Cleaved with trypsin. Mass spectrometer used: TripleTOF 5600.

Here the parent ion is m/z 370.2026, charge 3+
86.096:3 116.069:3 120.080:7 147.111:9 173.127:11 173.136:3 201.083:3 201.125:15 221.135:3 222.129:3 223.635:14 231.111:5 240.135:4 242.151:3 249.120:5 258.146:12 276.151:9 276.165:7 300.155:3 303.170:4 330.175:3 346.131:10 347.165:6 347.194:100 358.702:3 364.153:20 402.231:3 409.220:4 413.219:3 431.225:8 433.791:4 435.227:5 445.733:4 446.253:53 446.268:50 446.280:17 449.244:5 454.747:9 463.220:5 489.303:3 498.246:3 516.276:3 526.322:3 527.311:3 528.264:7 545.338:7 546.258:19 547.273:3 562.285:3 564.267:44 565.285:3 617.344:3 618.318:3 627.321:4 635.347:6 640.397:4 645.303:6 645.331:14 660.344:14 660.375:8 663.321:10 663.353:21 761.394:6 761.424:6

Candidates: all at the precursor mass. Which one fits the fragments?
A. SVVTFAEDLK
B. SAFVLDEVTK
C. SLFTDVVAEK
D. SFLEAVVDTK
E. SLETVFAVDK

Result: C, SLFTDVVAEK. How many b and y ions match? 1 for A, 2 for B, 12 for C, 2 for D and 3 for E.

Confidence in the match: 99%
Ions assigned:
* 147.111 = y_1
* 276.151 = y_2
* 347.194 = y_3
* 446.268 = y_4
* 223.635 = y_4^2
* 545.338 = y_5
* 660.344 = y_6
* 761.394 = y_7
* 454.747 = y_8^2
* 201.125 = b_2
* 449.244 = b_4
* 564.267 = b_5
* 258.146 = y_2-18
* 527.311 = y_5-18
* 445.733 = y_8-18^2
* 431.225 = b_4-18
* 546.258 = b_5-18
* 645.331 = b_6-18
* 173.127 = a_2
* 300.155 = int. VAE
* 364.153 = int. FTD
* 463.220 = int. FTDV
* 86.096 = imm L/I
* 120.080 = imm F